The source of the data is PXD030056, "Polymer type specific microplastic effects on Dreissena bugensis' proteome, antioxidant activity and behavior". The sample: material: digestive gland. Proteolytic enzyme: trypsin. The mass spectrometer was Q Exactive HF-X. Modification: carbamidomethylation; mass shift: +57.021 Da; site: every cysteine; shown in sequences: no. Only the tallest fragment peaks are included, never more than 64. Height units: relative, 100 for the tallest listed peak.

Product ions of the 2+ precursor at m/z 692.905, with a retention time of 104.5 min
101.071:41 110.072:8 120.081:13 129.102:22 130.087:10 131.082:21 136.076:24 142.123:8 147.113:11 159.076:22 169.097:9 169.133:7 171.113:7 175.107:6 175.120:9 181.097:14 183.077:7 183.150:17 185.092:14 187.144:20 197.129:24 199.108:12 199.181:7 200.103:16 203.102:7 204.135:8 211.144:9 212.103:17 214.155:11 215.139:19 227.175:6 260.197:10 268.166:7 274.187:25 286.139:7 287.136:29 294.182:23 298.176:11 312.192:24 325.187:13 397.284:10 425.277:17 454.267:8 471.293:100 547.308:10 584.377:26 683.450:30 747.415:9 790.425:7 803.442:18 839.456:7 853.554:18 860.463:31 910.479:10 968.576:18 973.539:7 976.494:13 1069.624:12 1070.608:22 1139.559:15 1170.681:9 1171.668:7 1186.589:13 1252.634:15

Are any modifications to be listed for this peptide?
No.

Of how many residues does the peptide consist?
Number of residues: 13.

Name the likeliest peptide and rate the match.
LTTTDGIVLPNLK
Match confidence: very high

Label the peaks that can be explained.
| m/z | ion |
|---|---|
| 471.293 | y(4) |
| 683.450 | y(6) |
| 584.377 | y(5) |
| 197.129 | b(2)-H2O |
| 129.102 | y(1)-H2O |
| 187.144 | a(2) |
| 215.139 | b(2) |
| 853.554 | y(8) |
| 968.576 | y(9) |
| 325.187 | int(LPN) |
| 1069.624 | y(10) |
| 298.176 | b(3)-H2O |
| 147.113 | y(1) |
| 260.197 | y(2) |
| 130.087 | y(1)-NH3 |
| 1170.681 | y(11) |
| 454.267 | y(4)-NH3 |
| 286.139 | int(DGI) |

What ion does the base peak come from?
The peak at m/z 471.293 is the ion y(4), which here means the last 4 residues (PNLK), charge 1+.

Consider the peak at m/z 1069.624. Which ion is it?
The ion y(10) gives the peak at m/z 1069.624; it corresponds to the last 10 residues (TDGIVLPNLK), charge 1+.

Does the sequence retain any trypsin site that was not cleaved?
It has none.

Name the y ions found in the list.
y1, y2, y4, y5, y6, y8, y9, y10 and y11.